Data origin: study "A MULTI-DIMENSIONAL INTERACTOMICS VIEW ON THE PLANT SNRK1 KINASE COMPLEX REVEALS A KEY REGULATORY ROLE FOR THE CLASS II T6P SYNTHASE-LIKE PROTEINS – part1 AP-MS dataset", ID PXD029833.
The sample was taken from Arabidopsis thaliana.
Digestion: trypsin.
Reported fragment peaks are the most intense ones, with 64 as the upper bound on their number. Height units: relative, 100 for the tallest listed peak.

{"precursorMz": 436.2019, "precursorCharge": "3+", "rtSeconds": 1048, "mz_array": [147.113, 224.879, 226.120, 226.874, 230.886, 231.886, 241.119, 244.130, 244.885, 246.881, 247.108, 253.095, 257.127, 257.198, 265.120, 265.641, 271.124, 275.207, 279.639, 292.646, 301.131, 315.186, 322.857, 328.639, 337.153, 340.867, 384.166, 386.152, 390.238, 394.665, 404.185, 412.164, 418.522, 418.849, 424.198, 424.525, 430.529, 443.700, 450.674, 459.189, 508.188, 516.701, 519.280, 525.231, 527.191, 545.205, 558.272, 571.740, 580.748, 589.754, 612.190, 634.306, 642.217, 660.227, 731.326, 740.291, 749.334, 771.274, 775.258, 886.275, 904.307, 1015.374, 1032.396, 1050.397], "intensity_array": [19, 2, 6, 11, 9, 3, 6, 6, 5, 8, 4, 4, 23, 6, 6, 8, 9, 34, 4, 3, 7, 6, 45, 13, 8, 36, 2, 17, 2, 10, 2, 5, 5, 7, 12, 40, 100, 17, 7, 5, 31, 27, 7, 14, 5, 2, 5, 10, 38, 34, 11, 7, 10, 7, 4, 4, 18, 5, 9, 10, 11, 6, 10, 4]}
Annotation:
ion	m/z
y1	147.11
b2-NH3	241.12
internal-DK	244.13
internal-HD	253.10
y2-H2O	257.20
b4-NH3 2+	271.12
y2	275.21
b4 2+	279.64
internal-YH	301.13
b5-NH3 2+	328.64
b5 2+	337.15
b6-NH3 2+	386.15
y3	390.24
b6 2+	394.67
b3-NH3	404.19
precursor-NH3 3+	430.53
y7 2+	443.70
b7-NH3 2+	450.67
b7 2+	459.19
b8-NH3 2+	508.19
b8 2+	516.70
y4	519.28
y8 2+	525.23
internal-EYHD	545.21
b4	558.27
b9-H2O 2+	571.74
b9 2+	580.75
y9 2+	589.75
y5	634.31
y6-H2O	731.33
y6	749.33
b8-NH3	1015.37
b8	1032.40
Matches:
1. KEYHDDEDKK (confidence 99%)
PTMs: none; Formula: C55H83N15O22; Calculated monoisotopic mass: 1305.5837 Da; Intensity explained: 60%; Backbone bonds with an ion: 9 of 9; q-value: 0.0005